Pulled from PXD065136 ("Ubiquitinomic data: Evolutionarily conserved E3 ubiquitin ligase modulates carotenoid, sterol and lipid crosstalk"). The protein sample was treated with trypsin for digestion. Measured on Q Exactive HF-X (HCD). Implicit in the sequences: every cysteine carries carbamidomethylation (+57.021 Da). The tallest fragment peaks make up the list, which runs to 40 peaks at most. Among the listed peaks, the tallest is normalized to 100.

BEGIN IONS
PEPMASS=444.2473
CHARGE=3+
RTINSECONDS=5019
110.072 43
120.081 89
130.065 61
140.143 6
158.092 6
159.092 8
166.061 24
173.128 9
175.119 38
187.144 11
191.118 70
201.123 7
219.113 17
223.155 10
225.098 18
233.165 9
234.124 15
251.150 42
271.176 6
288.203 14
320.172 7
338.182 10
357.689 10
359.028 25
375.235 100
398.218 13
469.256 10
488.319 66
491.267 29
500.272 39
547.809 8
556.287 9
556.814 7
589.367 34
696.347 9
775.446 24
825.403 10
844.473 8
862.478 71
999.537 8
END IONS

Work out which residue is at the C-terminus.
R = arginine.

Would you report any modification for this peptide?
No, nothing to report.

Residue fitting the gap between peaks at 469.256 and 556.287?
The distance between the peaks is 87.031, which fits the residue mass of serine (S), 87.032.

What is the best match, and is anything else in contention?
AFIHSWTLSLR, 99%

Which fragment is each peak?
- immonium H, 110.072
- immonium F, 120.081
- y1-NH3, 158.092
- immonium W, 159.092
- internal LS-CO, 173.128
- y1, 175.119
- a2, 191.118
- internal LS, 201.123
- b2, 219.113
- internal IH-CO, 223.155
- internal HS, 225.098
- internal IH, 251.150
- y2-NH3, 271.176
- y2, 288.203
- internal IHS-H2O, 320.172
- internal IHS, 338.182
- y3, 375.235
- internal FIH, 398.218
- b4, 469.256
- y4, 488.319
- y8-H2O 2+, 491.267
- y8 2+, 500.272
- y9-H2O 2+, 547.809
- b5, 556.287
- y9 2+, 556.814
- y5, 589.367
- y6, 775.446
- b7-H2O, 825.403
- y7-H2O, 844.473
- y7, 862.478
- y8, 999.537

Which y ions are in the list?
y1, y2, y3, y4, y5, y6, y7, y8 and y9.

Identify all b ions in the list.
b2, b4 and b5.

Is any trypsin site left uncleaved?
There are none.

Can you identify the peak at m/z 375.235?
Peak m/z 375.235 -> y3: the last 3 residues (SLR), charge 1+.